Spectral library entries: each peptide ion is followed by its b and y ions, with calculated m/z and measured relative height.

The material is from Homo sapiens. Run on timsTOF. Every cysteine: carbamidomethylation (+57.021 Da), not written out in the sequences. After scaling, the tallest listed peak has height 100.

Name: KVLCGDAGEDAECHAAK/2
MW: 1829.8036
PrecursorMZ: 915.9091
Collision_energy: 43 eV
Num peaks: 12
218.150 50 y2
586.277 32 y5
673.334 32 b6
715.319 100 y6
744.371 58 b7
786.356 39 y7
901.383 68 y8
930.435 38 b9
1045.462 35 b10
1087.447 24 y10
1245.542 7 b12
1490.563 21 y14

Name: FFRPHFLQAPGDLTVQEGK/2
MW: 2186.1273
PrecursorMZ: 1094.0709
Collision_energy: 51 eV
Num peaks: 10
295.144 52 b2
451.245 37 b3
560.304 12 y5
661.352 100 y6
685.357 24 b5
945.509 15 b7
1043.537 33 y10
1073.568 32 b8
1114.574 11 y11
1413.706 35 b12

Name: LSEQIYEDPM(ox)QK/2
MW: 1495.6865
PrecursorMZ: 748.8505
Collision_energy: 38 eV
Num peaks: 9
330.166 54 b3
422.207 36 y3
458.225 100 b4
571.309 23 b5
863.415 100 b7
926.392 65 y7
978.441 38 b8
1039.476 8 y8
1167.535 41 y9

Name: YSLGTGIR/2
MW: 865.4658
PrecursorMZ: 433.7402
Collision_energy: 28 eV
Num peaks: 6
251.103 62 b2
421.208 41 b4
446.272 61 y4
503.294 100 y5
616.378 73 y6
703.410 98 y7

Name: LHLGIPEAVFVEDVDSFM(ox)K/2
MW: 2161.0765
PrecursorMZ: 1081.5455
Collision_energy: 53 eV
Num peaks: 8
364.234 75 b3
421.256 62 b4
441.217 100 y3
528.249 44 y4
534.340 71 b5
857.371 29 y7
930.541 52 b9
1176.678 58 b11

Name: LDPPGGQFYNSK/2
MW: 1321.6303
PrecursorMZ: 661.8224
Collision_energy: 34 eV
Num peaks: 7
234.145 95 y2
537.267 100 b6
658.320 57 y5
786.378 36 y6
900.421 68 y8
997.474 34 y9
1094.526 43 y10

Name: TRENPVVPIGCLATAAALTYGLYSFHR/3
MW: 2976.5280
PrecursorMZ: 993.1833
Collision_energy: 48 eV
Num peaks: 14
546.278 46 y4
612.314 76 b11 2+
664.343 100 y11 2+
697.363 20 b6
704.374 40 b13 2+
709.342 36 y5
796.431 25 b7
822.426 42 y6
825.935 49 b16 2+
879.447 15 y7
1042.510 74 y8
1050.051 60 b20 2+
1091.559 76 y20 2+
1143.558 26 y9

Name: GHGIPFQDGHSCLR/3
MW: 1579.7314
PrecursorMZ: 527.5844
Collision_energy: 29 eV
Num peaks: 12
365.193 56 b4
448.234 56 y3
462.246 62 b5
535.266 42 y4
560.254 100 y9 2+
608.780 79 y10 2+
672.325 53 y5
693.833 95 y12 2+
844.373 34 y7
909.421 37 b9
972.432 41 y8
1119.500 30 y9